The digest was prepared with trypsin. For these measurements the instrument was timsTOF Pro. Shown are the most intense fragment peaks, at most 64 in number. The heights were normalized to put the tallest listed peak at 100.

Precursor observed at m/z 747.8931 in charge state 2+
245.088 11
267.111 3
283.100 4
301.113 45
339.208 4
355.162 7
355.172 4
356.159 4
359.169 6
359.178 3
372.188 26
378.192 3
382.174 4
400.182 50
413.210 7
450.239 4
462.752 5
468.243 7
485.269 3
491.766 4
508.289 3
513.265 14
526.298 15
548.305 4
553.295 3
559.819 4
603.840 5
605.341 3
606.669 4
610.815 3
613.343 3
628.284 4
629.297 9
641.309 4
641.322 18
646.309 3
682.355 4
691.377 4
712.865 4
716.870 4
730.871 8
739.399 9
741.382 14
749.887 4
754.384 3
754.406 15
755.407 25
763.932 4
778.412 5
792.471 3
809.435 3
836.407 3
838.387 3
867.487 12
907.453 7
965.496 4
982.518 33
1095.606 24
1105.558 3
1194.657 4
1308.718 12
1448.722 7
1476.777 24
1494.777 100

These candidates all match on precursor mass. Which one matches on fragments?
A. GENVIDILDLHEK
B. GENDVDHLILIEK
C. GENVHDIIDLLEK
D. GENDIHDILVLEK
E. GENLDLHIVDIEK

GENVIDILDLHEK, option A.

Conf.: 0.99
Annotation: 283.100 (b3-H2O+), 301.113 (b3+), 372.188 (a4+), 382.174 (b4-H2O+), 400.182 (b4+), 413.210 (y3+), 485.269 (a5+), 491.766 (y8++), 508.289 (y4-H2O+), 513.265 (b5+), 526.298 (y4+), 548.305 (y9++), 628.284 (b6+), 641.322 (y5+), 741.382 (b7+), 754.406 (y6+), 867.487 (y7+), 965.496 (y8-NH3+), 982.518 (y8+), 1095.606 (y9+), 1194.657 (y10+), 1308.718 (y11+), 1494.777 (precursor+)